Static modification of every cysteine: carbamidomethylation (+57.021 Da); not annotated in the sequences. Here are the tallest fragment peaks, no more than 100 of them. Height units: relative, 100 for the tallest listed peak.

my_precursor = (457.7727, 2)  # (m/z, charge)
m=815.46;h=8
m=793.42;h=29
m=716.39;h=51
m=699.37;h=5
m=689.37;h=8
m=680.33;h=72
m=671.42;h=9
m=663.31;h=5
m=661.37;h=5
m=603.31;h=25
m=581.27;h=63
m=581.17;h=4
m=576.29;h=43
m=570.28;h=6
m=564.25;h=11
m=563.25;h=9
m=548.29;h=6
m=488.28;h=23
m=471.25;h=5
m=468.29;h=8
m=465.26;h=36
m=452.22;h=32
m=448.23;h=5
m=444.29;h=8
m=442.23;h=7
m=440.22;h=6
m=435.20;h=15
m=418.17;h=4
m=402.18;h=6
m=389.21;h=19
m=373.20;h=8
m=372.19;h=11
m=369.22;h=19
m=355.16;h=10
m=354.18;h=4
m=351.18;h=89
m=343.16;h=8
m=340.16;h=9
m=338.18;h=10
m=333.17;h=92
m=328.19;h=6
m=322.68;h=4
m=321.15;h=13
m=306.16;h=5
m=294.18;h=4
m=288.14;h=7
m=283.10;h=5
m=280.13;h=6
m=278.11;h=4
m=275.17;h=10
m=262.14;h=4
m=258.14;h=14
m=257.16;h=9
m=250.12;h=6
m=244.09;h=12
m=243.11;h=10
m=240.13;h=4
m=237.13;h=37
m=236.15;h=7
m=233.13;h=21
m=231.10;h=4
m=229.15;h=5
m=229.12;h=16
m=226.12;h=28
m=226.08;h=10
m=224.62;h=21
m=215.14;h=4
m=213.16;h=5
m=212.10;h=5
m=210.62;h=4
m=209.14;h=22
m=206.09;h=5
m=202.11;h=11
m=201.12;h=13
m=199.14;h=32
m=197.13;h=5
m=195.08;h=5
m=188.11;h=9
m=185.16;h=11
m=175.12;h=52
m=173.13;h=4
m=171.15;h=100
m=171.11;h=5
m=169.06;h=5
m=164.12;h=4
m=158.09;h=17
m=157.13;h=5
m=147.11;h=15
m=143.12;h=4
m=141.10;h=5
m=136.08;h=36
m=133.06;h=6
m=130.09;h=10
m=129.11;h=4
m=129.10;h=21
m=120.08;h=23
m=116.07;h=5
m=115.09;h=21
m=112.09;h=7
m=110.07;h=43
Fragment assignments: 147.11 y1 +K | 275.17 y2 +Q | 389.21 y3 +N | 488.28 y4 +V | 603.31 y5 +D | 716.39 y6 +L | 815.46 y7 +V | 199.14 b2 +VV | 129.10 y1-H2O | 130.09 y1-NH3 | 257.16 y2-H2O | 258.14 y2-NH3 | 372.19 y3-NH3 | 471.25 y4-NH3 | 699.37 y6-NH3 | 171.15 a2 | 328.19 int(VLD) | 442.23 int(LDVN)
Suggested sequence: VVLDVNQK, probable
PTMs: none
Monoisotopic mass: 913.5233 Da
Precursor error: +8.3 ppm
Cleavages seen: 7 of 7
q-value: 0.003
Precursor neutral mass: 913.531 Da

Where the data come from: Protein cleavage by trypsin. Fragmentation was carried out by HCD, with Q Exactive as the instrument.